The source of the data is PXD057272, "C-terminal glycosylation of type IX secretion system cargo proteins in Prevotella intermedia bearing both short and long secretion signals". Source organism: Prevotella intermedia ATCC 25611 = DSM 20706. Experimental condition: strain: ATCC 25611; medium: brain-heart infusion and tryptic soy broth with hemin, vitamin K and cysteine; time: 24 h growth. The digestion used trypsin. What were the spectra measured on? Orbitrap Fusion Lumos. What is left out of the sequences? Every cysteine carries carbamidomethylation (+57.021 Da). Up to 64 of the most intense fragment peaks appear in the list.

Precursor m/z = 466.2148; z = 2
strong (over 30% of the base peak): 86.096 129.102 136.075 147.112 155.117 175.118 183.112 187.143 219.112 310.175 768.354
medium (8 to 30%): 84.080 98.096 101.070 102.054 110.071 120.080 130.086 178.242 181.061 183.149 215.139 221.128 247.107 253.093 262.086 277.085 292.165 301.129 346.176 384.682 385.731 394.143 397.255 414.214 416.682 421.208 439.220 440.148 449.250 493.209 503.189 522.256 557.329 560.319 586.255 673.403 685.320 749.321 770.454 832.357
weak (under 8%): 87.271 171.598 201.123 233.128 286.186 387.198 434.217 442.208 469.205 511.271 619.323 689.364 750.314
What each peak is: nothing assigned
Match: unassigned
Precursor neutral mass: 930.415 Da